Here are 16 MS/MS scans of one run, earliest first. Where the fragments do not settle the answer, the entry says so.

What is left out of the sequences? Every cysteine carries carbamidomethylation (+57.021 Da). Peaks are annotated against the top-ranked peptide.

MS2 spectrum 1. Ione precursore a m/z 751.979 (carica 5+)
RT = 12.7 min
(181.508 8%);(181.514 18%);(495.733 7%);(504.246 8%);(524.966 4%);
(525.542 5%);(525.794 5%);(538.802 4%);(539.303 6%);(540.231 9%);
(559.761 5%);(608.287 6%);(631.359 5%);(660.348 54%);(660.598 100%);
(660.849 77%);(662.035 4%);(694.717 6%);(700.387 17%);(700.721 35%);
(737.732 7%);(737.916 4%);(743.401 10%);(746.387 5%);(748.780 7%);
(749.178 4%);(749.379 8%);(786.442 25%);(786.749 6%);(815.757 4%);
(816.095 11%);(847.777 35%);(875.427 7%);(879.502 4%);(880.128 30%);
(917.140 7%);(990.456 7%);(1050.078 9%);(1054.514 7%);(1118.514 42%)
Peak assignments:
b10²⁺	495.733
y11²⁺	538.802
internal PPSEE	540.231
b11²⁺	559.761
b12²⁺	608.287
y13²⁺	631.359
y23³⁺	700.387
y23³⁺ 13C	700.721
y16²⁺	737.916
y24³⁺	743.401
b8	746.387
y17²⁺	786.442
y27³⁺	847.777
b9	875.427
y28³⁺	880.128
b10	990.456
y23²⁺	1050.078
b11-CH4SO	1054.514
b11	1118.514
Suggested sequence: KALAM[Oxidation]ASGEDQPPSEEPSSAGKPAAAGKPAPARAPSPGR
Match confidence: high
Observed mass: 3754.859 Da | Order taken from the database: K1-G8, P13-E15, P17-K22, G27-K28, P29-R39

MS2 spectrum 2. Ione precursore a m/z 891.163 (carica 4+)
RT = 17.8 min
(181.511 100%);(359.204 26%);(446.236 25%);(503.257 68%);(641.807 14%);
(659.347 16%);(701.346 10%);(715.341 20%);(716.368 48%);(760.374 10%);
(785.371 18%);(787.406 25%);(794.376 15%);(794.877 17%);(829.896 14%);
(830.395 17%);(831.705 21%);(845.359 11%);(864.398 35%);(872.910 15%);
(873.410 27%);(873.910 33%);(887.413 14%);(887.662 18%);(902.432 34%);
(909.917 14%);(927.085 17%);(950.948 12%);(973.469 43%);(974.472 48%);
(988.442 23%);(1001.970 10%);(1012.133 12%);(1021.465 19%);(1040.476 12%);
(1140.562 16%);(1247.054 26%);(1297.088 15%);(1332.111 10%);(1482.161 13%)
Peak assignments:
y3	359.204
y4	446.236
y5	503.257
y7	659.347
y8	716.368
y9	787.406
b17²⁺	872.910
b17²⁺ 13C	873.410
b17²⁺ 13C2	873.910
b26³⁺	887.413
y10	902.432
y11	973.469
y11 13C	974.472
y21²⁺	988.442
Suggested sequence: LYISHMHAAAEGFGTASPGPGCYNVADAGGVGSPSR
Match confidence: high
Observed mass: 3560.623 Da | Order taken from the database: L1-T15, A16-S17, P18-V25, G30-V31, P34-R36

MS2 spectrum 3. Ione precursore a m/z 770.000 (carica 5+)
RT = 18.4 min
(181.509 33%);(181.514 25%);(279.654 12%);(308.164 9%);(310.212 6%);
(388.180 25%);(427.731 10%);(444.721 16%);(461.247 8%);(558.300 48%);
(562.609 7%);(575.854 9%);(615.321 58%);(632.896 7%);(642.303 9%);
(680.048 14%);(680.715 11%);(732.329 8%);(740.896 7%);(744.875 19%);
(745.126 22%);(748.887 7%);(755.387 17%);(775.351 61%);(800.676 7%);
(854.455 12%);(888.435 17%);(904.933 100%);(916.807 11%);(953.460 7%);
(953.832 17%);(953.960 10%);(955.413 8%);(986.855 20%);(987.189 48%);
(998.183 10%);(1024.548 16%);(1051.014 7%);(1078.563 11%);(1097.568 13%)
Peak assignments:
y6²⁺	279.654
y7²⁺	308.164
internal IVP	310.212
y8²⁺	388.180
b7²⁺	427.731
y9²⁺	444.721
y5	461.247
y6	558.300
y7	615.321
b5	642.303
y20³⁺	680.048
b6	755.387
y8	775.351
b7	854.455
y9	888.435
b15²⁺	904.933
b16²⁺	953.460
b25³⁺	953.832
b16²⁺ 13C	953.960
b26³⁺	986.855
b26³⁺ 13C	987.189
y28³⁺	998.183
b27³⁺	1024.548
Suggested sequence: CRPDIIVPEEDRQAEPPPPPKQPVLVLCGPSAAGR
Match confidence: high
Observed mass: 3844.964 Da | Order taken from the database: C1-I5, P8-E15, P17-L25, S31-R35

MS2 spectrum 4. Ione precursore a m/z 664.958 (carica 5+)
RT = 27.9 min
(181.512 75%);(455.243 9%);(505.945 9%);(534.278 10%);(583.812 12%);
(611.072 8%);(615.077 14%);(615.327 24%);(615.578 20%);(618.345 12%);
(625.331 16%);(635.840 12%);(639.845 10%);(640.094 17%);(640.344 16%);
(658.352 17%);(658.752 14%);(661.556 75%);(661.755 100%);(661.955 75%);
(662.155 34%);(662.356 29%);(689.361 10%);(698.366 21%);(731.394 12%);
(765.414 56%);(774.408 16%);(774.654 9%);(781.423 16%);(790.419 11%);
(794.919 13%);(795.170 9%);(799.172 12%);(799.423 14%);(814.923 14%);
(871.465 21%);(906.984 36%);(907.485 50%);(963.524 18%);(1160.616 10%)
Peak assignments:
b9²⁺	455.243
b11²⁺	534.278
b12²⁺	583.812
y6	618.345
b13-H2O²⁺	625.331
precursor-NH3⁵⁺	661.556
precursor-NH3⁵⁺ 13C	661.755
precursor-NH3⁵⁺ 13C2	661.955
precursor-NH3⁵⁺ 13C3	662.155
b14-H2O²⁺	689.361
b14²⁺	698.366
y7	765.414
b16-H2O²⁺	781.423
b16²⁺	790.419
y14²⁺	814.923
y15²⁺	871.465
y16²⁺	906.984
y16²⁺ 13C	907.485
y17²⁺	963.524
b22²⁺	1160.616
Suggested sequence: KVGDLTGHTASVTQIALDERLNHVFTLAADK
Match confidence: high
Observed mass: 3319.754 Da | Order taken from the database: K1-T9, A10-S11, T13-Q14, D18-N22, H23-V24, T26-K31

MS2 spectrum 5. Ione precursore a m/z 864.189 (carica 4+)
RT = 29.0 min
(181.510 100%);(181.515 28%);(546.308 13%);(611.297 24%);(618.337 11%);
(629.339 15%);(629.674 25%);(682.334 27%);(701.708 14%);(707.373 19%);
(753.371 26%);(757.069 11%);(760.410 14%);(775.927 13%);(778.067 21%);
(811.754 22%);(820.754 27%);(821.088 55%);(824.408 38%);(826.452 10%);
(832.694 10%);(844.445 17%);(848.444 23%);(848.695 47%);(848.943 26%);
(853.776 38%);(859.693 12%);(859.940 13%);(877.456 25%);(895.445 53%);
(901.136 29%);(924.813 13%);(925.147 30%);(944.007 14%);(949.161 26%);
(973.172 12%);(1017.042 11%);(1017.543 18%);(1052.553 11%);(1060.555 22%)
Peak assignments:
y5	611.297
y6-CH4SO	618.337
b17³⁺	629.339
b17³⁺ 13C	629.674
y6	682.334
b19³⁺	707.373
y7	753.371
y8-CH4SO	760.410
b14²⁺	775.927
b21³⁺	778.067
b22³⁺	820.754
b22³⁺ 13C	821.088
y8	824.408
b15²⁺	826.452
b23³⁺	853.776
precursor-H2O⁴⁺	859.693
precursor-NH3⁴⁺	859.940
b24³⁺	877.456
y9	895.445
b25³⁺	901.136
b26³⁺	924.813
b26³⁺ 13C	925.147
b18²⁺	1017.042
b18²⁺ 13C	1017.543
b19²⁺	1060.555
Suggested sequence: GLM[Oxidation]LQLVRPRPGTDTPHFSPDQVAAAAAFM[Oxidation]AR
Match confidence: high
Observed mass: 3452.727 Da | Order taken from the database: G1-D14, P16-H17, P20-D21, A28-R32

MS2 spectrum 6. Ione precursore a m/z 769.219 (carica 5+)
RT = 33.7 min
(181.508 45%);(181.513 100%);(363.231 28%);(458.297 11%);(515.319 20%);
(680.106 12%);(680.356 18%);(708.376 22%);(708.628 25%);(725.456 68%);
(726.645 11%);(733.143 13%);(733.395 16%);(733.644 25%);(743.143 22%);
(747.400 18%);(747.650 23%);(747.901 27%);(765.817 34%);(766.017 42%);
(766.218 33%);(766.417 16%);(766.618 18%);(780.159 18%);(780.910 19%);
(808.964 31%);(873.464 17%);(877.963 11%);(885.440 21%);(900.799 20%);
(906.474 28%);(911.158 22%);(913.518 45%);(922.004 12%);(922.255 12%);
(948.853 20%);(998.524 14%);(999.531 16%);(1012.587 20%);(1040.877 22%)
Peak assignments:
y7²⁺	363.231
y4	458.297
y5	515.319
y7	725.456
precursor-NH3⁵⁺	765.817
precursor-NH3⁵⁺ 13C	766.017
precursor-NH3⁵⁺ 13C2	766.218
precursor-NH3⁵⁺ 13C3	766.417
y16²⁺	808.964
y24³⁺	873.464
b8	885.440
b24³⁺	906.474
y25³⁺	911.158
y9	913.518
y26³⁺	948.853
b9	998.524
b9 13C	999.531
y10	1012.587
Suggested sequence: GTNNKLQELLIEEDRW[Oxidation]AAKPLSGHLVGMPIGPLTK
Match confidence: high
Observed mass: 3841.059 Da | Order taken from the database: G1-E8, E12-K19, P20-H24, G27-M28, P29-I30, P32-K35

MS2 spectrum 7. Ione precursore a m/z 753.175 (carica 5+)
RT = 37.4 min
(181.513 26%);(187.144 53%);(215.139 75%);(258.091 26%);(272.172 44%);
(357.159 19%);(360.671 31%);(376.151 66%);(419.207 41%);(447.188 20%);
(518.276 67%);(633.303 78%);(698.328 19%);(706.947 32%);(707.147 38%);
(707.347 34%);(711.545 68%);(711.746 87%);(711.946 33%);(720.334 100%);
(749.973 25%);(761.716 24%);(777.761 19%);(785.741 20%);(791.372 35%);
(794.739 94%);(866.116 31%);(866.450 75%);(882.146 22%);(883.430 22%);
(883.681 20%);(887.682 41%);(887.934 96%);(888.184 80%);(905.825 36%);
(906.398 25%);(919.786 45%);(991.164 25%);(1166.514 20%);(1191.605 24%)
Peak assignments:
a2	187.144
b2	215.139
y2	272.172
internal PCV	357.159
y6²⁺	360.671
internal PYD	376.151
y3	419.207
internal PYDA	447.188
y4	518.276
y5	633.303
y6	720.334
y7	791.372
b23³⁺	866.116
b23³⁺ 13C	866.450
y8	906.398
b26³⁺	991.164
y10	1166.514
Suggested sequence: ITPCVWSDTNGHKLPALLLEHNVPYDASDVM[Oxidation]PR
Match confidence: high
Observed mass: 3760.839 Da | Order taken from the database: I1-T2, P3-V23, P24-Y25, P32-R33

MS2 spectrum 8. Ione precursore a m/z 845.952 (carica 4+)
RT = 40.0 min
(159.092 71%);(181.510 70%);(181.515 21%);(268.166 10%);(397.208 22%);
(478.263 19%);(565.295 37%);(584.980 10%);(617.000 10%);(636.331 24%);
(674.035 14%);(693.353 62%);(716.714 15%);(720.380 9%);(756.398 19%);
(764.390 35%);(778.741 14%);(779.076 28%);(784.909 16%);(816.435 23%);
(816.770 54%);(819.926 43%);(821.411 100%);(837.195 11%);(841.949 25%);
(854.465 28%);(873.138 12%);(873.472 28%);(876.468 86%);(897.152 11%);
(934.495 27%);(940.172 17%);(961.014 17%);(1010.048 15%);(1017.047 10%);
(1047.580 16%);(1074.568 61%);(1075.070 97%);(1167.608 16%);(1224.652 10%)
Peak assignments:
W immonium	159.092
internal PAV	268.166
internal PAVE	397.208
y4	478.263
y5	565.295
b20³⁺	617.000
y6	636.331
y7	693.353
b23³⁺	716.714
b15²⁺	720.380
y8	764.390
b24³⁺	778.741
b24³⁺ 13C	779.076
b25³⁺	816.435
b25³⁺ 13C	816.770
b18²⁺	819.926
y9	821.411
b27³⁺	873.138
b27³⁺ 13C	873.472
b19²⁺	876.468
y10	934.495
y30³⁺	940.172
b22²⁺	1010.048
y11	1047.580
b23²⁺	1074.568
b23²⁺ 13C	1075.070
b24²⁺	1167.608
Suggested sequence: RHPATGGTPLHTAAAAGALPAVEWLLGAGASTTTR
Match confidence: high
Observed mass: 3379.779 Da | Order taken from the database: R1-T5, G6-A15, A16-A18, A21-V22, T32-R35

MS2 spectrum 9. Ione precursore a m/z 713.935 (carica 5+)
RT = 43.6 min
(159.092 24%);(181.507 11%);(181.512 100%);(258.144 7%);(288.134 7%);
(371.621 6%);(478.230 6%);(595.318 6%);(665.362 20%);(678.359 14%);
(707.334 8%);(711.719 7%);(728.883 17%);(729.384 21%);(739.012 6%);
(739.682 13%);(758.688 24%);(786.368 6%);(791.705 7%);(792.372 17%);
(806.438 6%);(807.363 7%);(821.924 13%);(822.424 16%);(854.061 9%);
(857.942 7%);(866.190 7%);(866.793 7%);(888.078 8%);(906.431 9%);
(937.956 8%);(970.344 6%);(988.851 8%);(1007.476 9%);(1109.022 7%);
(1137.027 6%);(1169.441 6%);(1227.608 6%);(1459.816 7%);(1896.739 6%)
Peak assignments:
W immonium	159.092
b3	258.144
b5	478.230
y13²⁺	678.359
y14²⁺	728.883
y14²⁺ 13C	729.384
y20³⁺	739.012
y22³⁺	791.705
b9	807.363
y15²⁺	821.924
y15²⁺ 13C	822.424
b10	906.431
b11	1007.476
Suggested sequence: SAVGYSGGQVTWTGPDECAWTCGNAVVLHTLGSK
Match confidence: high
Observed mass: 3564.639 Da | Order taken from the database: S1-V3, G4-Y5, S6-Q9, T13-G14, P15-A19, C22-K34

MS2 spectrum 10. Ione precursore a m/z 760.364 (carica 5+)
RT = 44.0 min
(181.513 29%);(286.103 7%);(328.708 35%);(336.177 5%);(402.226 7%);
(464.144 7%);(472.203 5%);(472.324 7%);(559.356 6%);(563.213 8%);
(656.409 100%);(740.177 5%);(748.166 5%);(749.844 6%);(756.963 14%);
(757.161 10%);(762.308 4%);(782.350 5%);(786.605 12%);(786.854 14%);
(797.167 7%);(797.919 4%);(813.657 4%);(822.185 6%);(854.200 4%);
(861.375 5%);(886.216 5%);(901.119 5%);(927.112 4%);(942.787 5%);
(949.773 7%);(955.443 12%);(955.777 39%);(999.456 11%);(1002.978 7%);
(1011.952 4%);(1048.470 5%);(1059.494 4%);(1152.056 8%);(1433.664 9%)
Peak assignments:
b3-H2O	286.103
y6²⁺	328.708
y7²⁺	402.226
b4	464.144
y4	472.324
y5	559.356
b5	563.213
y6	656.409
precursor-NH3⁵⁺	756.963
precursor-NH3⁵⁺ 13C	757.161
b7	762.308
b8	861.375
b27³⁺	955.443
b27³⁺ 13C	955.777
Suggested sequence: SSECVQAVLDSAASNKVSWGSYHAITDMM[Oxidation]PSLALR
Match confidence: low
Not ruled out: SSECVQAVLDSAASNKVSWGSYHAITDM[Oxidation]MPSLALR, very low
Localization is not certain.
Observed mass: 3796.784 Da

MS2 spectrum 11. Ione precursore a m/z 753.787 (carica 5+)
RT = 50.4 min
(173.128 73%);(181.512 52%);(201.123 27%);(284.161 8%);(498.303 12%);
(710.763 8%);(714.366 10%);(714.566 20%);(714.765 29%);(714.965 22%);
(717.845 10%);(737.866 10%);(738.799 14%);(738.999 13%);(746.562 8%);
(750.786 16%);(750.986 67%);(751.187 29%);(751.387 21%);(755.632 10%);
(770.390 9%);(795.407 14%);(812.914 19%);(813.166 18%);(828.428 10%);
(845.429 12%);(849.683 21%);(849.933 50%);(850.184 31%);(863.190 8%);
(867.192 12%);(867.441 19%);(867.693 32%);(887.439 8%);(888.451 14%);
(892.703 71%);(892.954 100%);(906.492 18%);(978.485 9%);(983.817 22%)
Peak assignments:
a2	173.128
b2	201.123
b3-H2O	284.161
y4	498.303
y14-H2O²⁺	887.439
b18-H2O²⁺	978.485
Suggested sequence: SLTAFAVKPVTDHNEVTYHFLQCVMQHLHLTK
Match confidence: low
Observed mass: 3763.899 Da

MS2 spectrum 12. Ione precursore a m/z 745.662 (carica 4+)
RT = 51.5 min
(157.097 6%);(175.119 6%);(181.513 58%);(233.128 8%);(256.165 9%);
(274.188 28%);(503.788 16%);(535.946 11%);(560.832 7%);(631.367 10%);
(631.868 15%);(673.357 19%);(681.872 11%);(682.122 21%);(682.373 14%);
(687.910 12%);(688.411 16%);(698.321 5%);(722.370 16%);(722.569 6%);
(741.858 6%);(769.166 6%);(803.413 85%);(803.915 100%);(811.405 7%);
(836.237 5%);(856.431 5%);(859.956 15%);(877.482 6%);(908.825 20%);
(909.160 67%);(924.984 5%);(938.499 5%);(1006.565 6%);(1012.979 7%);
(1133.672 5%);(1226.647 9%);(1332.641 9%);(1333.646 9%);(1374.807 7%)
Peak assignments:
b2	157.097
y1	175.119
b3	256.165
y2	274.188
y14³⁺	535.946
b12²⁺	631.367
b12²⁺ 13C	631.868
y12²⁺	673.357
y24⁴⁺	681.872
y24⁴⁺ 13C	682.122
y24⁴⁺ 13C2	682.373
b13²⁺	687.910
b7-NH3	688.411
y14²⁺	803.413
y14²⁺ 13C	803.915
y15²⁺	859.956
y24³⁺	908.825
b11	1133.672
b13	1374.807
Suggested sequence: GVVPPVRDLSLQLPYPLRPGTGFMDVR
Match confidence: high
Observed mass: 2978.619 Da | Order taken from the database: G1-V2, P4-L11, P14-Y15, P16-D25

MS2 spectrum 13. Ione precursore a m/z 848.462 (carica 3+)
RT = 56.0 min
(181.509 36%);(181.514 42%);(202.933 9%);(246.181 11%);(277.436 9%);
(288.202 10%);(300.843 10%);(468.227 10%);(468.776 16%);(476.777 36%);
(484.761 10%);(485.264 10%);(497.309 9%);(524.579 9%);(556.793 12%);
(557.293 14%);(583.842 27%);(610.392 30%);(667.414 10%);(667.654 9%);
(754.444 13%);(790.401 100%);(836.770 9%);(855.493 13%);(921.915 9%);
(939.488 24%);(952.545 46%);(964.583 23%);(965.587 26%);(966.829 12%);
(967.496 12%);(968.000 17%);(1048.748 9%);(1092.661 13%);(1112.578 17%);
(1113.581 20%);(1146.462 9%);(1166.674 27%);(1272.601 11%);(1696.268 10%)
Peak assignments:
y2	246.181
internal PPLC	468.227
y10²⁺	476.777
b5	497.309
y11²⁺	556.793
y11²⁺ 13C	557.293
b6	610.392
b7	667.414
b8	754.444
y15²⁺	790.401
y9	855.493
y10	952.545
b10	964.583
b10 13C	965.587
y19²⁺	967.496
y19²⁺ 13C	968.000
y11	1112.578
y11 13C	1113.581
y12	1272.601
Suggested sequence: AALQLLGSPLPPLCCPPAAAAVEVK
Match confidence: high
Observed mass: 2542.364 Da | Order taken from the database: A1-L5, P9-L10, P11-L13, P17-E23, V24-K25

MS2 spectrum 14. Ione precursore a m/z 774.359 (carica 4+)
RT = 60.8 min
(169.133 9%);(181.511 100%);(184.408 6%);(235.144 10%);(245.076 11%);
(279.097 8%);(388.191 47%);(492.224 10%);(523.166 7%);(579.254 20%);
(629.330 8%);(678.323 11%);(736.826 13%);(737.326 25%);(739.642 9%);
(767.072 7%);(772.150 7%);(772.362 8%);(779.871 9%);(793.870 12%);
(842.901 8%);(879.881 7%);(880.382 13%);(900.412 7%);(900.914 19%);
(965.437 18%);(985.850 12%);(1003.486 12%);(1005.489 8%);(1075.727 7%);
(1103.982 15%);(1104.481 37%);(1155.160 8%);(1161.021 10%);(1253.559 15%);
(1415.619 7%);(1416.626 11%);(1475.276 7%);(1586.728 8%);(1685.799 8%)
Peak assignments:
y7²⁺	388.191
y4	492.224
internal DEYD	523.166
y5	579.254
y6	678.323
b13²⁺	736.826
b15²⁺	842.901
b16²⁺	900.412
y9	1003.486
b19²⁺	1103.982
b19²⁺ 13C	1104.481
b12	1415.619
b12 13C	1416.626
Suggested sequence: LDAACNEIHDLYGLVDEYDIPVSAMDR
Match confidence: high
Observed mass: 3093.407 Da | Order taken from the database: L1-Y12, L14-V15, E17-Y18, A24-R27

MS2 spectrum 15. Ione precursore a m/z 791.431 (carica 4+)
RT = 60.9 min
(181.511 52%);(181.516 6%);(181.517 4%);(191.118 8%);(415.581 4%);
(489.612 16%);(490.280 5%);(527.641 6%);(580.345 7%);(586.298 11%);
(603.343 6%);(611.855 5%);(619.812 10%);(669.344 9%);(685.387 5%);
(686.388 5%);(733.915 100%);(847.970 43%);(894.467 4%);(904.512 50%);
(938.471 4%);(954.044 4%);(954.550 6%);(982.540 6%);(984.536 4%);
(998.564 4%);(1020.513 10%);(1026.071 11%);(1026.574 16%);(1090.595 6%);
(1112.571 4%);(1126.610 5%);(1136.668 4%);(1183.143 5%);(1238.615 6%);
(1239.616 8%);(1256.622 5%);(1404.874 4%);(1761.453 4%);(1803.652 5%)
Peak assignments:
a2	191.118
y13³⁺	489.612
internal PAAQLV	580.345
b6	586.298
y16³⁺	603.343
y11²⁺	611.855
y12²⁺	685.387
y13²⁺	733.915
y15²⁺	847.970
y16²⁺	904.512
y17²⁺	954.044
y17²⁺ 13C	954.550
y19²⁺	1026.071
y19²⁺ 13C	1026.574
y20²⁺	1090.595
b11	1112.571
y22²⁺	1183.143
b13-H2O	1238.615
b13-H2O 13C	1239.616
b13	1256.622
Suggested sequence: AFPAAQLVNAEGSVIDLPFQLPNGRPTALR
Match confidence: high
Observed mass: 3161.695 Da | Order taken from the database: A1-Q6, L7-V8, N9-A10, G12-S13, D16-L17, Q20-R30

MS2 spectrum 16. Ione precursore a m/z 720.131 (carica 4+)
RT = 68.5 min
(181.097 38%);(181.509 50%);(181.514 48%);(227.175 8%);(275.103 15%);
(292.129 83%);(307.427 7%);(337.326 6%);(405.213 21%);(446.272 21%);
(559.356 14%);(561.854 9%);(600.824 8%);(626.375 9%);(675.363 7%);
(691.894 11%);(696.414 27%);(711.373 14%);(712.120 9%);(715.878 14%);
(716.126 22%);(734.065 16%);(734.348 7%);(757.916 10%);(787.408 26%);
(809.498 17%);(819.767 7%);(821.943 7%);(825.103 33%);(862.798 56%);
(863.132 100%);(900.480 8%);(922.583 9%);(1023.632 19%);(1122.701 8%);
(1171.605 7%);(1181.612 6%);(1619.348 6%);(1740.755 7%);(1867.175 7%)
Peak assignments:
internal LL	227.175
b2-NH3	275.103
b2	292.129
b3	405.213
y4	446.272
y5	559.356
y10²⁺	561.854
y11²⁺	626.375
y12²⁺	691.894
y6	696.414
precursor-NH3⁴⁺	715.878
precursor-NH3⁴⁺ 13C	716.126
y19³⁺	734.065
y20³⁺	787.408
y7	809.498
y21³⁺	825.103
y22³⁺	862.798
y22³⁺ 13C	863.132
y8	922.583
y9	1023.632
y10	1122.701
y20-H2O²⁺	1171.605
Suggested sequence: YQLLCSTKLEQMMEVTLLHIATVR
Match confidence: very high
Observed mass: 2876.495 Da | Order taken from the database: Y1-Q2, S6-M12, A21-R24

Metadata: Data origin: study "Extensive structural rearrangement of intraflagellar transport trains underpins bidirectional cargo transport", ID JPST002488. The sample was obtained from Chlamydomonas reinhardtii. Experimental condition: strain: CC-4422 (dhc1b-3, mt+); genotype: dhc1b-3 temperature-sensitive dynein-2 heavy chain mutant; material: cilia; treatment: 34 °C for 10 hours, in situ DSSO cross-linking; medium: Tris-acetate-phosphate (TAP); extract: DSSO cross-linked peptides, size exclusion chromatography fraction; fraction: SEC A4. Protease used: trypsin. The instrument used was Orbitrap Eclipse.